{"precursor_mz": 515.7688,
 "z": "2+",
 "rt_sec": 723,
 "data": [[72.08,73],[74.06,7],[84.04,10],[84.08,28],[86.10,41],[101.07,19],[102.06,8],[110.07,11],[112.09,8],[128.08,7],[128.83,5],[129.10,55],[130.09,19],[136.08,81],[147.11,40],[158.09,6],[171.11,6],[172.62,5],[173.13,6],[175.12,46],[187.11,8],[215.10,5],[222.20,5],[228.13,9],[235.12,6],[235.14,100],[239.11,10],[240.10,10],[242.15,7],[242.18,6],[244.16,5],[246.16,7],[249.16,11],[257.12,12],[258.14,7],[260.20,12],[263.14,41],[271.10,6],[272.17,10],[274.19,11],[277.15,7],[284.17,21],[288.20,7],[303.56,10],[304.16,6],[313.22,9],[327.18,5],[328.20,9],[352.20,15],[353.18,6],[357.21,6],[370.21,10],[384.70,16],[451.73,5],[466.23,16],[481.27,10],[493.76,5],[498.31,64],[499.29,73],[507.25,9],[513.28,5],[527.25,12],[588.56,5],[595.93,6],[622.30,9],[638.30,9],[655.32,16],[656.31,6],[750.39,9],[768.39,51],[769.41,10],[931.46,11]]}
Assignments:
y1 +K 147.11
y2 +H 284.17
y4 +NE 527.25
y5 +Q 655.32
y6 +L 768.39
y6++ 384.70
y7 +Y 931.46
y7++ 466.23
b2 +VY 263.14
y1-H2O 129.10
y1-NH3 130.09
a2 235.14
prec-NH3++ 507.25
internal YL-CO 249.16
internal YL 277.15
imm V 72.08
imm E-H2O 84.04
imm K-NH3 84.08
imm L/I 86.10
imm Q 101.07
imm E 102.06
imm H 110.07
imm Y 136.08
Call: VYLQNEHK, almost certain, 99%
Molecular formula: C46H71N13O14
Calculated mass: 1029.5243 Da
Mass error: -1.3 ppm
Backbone bonds with an ion: 6 of 7
Residues the ladder does not order: N5-E6

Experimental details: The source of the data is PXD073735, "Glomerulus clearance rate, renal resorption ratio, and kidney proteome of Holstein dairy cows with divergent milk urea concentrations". Source species: Bos taurus. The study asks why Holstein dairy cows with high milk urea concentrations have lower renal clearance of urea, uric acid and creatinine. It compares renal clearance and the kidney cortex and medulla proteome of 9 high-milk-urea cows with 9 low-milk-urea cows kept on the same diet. Conditions of this sample: strain: German Holstein; material: kidney cortex and medulla; medium: total mixed ration, 15% crude protein. The digest was prepared with trypsin. The experiment used Q Exactive HF as its mass spectrometer.